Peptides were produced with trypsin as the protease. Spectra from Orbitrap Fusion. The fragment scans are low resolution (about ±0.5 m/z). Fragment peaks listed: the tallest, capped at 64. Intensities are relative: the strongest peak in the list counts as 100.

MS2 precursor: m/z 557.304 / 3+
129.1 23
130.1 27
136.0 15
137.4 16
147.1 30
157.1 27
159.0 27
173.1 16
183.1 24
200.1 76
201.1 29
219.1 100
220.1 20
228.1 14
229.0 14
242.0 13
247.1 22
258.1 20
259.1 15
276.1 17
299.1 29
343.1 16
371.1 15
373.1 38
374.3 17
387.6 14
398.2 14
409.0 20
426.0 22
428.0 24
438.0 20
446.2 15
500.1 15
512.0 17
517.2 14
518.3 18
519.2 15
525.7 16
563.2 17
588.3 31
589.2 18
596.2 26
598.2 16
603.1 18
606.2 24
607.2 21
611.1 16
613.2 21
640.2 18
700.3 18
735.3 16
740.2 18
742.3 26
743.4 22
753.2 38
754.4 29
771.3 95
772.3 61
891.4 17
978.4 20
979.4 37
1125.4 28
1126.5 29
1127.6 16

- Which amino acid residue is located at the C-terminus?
  The residue is lysine (K).

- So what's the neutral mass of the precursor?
  1668.890 Da = 3 × (m/z − 1.00728).

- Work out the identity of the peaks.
  147.1 y1+
276.1 y2+
373.1 y3+
891.4 y8+
978.4 y9+
1125.4 y10+
563.2 y10++
613.2 y11++
247.1 b2+
258.1 y2-H2O+
219.1 a2+
446.2 b4+ or y8++
136.0 immonium Y

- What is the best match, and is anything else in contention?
  FVAQVFSGGYKLPEK, probability 99%

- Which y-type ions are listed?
  y1, y2, y3, y8, y9, y10 and y11.